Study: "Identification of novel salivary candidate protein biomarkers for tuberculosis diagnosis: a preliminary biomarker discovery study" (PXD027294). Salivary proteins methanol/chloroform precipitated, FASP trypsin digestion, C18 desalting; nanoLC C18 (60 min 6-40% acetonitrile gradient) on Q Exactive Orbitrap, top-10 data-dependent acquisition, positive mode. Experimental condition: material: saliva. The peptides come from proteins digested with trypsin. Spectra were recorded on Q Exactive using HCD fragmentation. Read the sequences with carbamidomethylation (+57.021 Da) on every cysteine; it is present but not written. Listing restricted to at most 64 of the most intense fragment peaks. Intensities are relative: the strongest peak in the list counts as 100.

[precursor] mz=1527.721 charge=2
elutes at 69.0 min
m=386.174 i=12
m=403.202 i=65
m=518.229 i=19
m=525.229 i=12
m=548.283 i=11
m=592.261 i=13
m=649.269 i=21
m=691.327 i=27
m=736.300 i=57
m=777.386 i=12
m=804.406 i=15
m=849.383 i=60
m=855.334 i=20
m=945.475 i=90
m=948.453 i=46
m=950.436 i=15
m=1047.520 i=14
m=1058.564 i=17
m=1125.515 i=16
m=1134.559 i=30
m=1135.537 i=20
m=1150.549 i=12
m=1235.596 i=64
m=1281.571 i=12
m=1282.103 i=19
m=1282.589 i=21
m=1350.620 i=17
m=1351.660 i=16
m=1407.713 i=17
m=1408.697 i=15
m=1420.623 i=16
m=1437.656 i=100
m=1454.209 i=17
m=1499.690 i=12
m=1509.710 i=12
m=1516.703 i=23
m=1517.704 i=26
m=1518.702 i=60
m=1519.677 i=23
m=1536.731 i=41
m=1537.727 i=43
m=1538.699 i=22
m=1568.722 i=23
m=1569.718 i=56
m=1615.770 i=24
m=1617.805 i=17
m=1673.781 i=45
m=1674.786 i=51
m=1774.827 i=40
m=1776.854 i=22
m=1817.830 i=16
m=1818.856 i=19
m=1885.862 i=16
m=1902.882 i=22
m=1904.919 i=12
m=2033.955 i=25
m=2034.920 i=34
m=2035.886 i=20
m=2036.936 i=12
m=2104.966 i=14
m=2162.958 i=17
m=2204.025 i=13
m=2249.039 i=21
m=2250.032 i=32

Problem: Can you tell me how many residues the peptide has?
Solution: 27 amino acid residues.

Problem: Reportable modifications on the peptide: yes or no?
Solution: No reportable modification.

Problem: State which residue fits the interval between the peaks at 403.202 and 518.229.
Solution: The spacing of 115.027 matches aspartate (D), whose residue mass is 115.027.

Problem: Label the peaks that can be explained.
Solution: 403.20 = y(3)+ +NNR; 518.23 = y(4)+ +D; 649.27 = y(5)+ +M; 736.30 = y(6)+ +S; 849.38 = y(7)+ +L; 948.45 = y(8)+ +V; 1047.52 = y(9)+ +V; 1134.56 = y(10)+ +S; 1235.60 = y(11)+ +T; 1350.62 = y(12)+ +D; 1437.66 = y(13)+ +S; 1774.83 = y(16)+ +SHI; 1902.88 = y(17)+ +Q; 386.17 = y(3)-NH3+; 1885.86 = y(17)-NH3+; 1518.70 = p-H2O++

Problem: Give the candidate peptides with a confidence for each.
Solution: TLYDAELSQMQSHISDTSVVLSMDNNR (prob. 90%)

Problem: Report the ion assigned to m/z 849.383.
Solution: The peak at m/z 849.383 is the ion y(7)+, which here means the last 7 residues (LSMDNNR), charge 1+.

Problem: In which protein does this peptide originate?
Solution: Keratin, type II cytoskeletal 3 (KRT3, P12035), residues 337 to 363.

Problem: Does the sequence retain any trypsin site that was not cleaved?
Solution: No site was missed.

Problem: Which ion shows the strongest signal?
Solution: The peak at m/z 1437.656 comes from y(13)+, that is, the last 13 residues (SDTSVVLSMDNNR), charge 1+.